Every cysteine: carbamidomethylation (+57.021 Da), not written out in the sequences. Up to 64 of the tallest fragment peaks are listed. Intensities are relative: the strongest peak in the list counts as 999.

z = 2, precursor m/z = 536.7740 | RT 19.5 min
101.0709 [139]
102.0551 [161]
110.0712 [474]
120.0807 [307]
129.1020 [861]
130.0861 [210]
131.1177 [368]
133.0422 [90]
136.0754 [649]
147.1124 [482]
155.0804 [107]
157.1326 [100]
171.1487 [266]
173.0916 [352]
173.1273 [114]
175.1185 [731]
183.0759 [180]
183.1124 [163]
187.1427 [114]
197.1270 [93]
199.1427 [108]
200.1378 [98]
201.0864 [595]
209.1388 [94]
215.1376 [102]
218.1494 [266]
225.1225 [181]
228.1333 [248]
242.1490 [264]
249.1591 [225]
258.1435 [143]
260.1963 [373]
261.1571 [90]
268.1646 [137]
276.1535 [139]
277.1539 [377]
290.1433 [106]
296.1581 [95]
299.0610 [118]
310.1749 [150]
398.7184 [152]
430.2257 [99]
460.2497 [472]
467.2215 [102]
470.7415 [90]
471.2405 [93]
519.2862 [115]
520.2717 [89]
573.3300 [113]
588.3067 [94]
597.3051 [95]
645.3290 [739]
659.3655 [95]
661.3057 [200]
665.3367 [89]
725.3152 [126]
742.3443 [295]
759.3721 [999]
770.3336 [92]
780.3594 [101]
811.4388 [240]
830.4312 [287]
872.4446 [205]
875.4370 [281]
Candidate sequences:
1) EAINGQGIDR | 99%
Mods: none
Formula: C43H73N15O17
Calculated mass: 1071.5309 Da
Precursor mass error: +2.4 ppm
Matched intensity: 33%
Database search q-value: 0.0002
Assignments:
  175.12 y1
  290.14 y2
  460.25 y4
  588.31 y5
  645.33 y6
  759.37 y7
  201.09 b2
  742.34 y7-NH3
  183.08 b2-H2O
  296.16 b3-H2O
  467.22 b5-H2O
  102.06 a1
  173.09 a2
  101.07 imm(Q)

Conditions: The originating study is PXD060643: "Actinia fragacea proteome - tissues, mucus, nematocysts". Species: Actinia fragacea. Recorded for this sample: material: nematocysts; extract: SDT buffer protein extract, trypsin digest. The proteins underwent trypsin digestion. Spectra were acquired on Q Exactive HF.